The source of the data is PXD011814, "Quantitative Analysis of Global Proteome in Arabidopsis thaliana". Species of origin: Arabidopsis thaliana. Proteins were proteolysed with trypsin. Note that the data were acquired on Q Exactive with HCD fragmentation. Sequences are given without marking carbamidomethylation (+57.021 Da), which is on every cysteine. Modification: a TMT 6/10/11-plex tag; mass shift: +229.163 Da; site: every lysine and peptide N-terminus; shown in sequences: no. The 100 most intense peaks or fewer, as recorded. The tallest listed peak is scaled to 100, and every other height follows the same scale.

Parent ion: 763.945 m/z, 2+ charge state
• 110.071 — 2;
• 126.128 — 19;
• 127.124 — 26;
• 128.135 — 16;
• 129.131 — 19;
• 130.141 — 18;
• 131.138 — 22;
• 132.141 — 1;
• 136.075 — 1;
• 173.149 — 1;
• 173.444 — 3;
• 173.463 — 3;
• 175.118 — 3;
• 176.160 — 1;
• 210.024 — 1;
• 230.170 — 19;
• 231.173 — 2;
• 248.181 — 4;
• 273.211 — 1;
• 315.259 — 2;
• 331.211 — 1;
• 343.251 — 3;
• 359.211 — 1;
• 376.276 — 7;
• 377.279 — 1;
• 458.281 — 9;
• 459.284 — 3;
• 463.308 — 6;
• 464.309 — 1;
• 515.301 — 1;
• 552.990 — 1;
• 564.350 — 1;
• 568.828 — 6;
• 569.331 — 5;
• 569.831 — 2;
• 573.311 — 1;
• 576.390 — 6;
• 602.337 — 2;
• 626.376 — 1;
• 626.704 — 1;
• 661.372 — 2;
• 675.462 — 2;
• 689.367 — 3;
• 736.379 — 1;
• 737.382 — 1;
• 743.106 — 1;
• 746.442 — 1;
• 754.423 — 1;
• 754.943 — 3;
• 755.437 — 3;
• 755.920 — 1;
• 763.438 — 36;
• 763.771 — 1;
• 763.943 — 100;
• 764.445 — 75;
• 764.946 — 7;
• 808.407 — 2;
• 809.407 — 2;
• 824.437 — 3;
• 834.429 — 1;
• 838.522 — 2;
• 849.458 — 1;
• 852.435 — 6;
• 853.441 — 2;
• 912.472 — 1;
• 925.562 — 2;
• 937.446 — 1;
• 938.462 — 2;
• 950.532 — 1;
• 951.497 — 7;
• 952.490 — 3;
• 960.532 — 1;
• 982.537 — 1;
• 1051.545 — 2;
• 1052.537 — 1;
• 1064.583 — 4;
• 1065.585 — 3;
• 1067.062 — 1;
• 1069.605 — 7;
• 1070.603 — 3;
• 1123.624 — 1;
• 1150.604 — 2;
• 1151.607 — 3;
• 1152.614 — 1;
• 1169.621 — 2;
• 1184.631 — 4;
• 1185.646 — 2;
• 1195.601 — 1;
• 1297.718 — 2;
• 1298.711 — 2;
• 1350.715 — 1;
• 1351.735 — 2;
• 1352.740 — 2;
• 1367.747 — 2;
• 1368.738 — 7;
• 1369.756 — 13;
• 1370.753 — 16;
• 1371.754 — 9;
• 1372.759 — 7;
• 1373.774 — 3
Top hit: LDGSSYVISK (high)
Modifications: only the fixed ones
Chemical formula: C63[13C]8H117N13[15N]2O21
Matched intensity: 70%
Bonds covered: 9 of 9
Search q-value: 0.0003
Fragment annotation: y1 (376.276), y2 (463.308), y3 (576.390), y4 (675.462), y5 (838.522), y6 (925.562), y8 (1069.605), y9 (1184.631), b1 (343.251), b2 (458.281), b3 (515.301), b4 (602.337), b5 (689.367), b6 (852.435), b7 (951.497), b8 (1064.583), b9 (1151.607), b6-H2O (834.429), a1 (315.259), a5 (661.372), a6 (824.437), a9 (1123.624), p-H2O^2+ (754.943), p^2+ (763.943), immonium Y (136.075), tag ion (230.170), reporter ion (126.128), reporter ion (127.124), reporter ion (128.135), reporter ion (129.131), reporter ion (130.141), reporter ion (131.138), reporter ion isotope (132.141), tag ion isotope (231.173), y1 isotope (377.279), b2 isotope (459.284), y2 isotope (464.309), p^2+ isotope (764.445), p^2+ 2nd isotope (764.946), b6 isotope (853.441), b8 isotope (1065.585), y8 isotope (1070.603), b9 isotope (1152.614)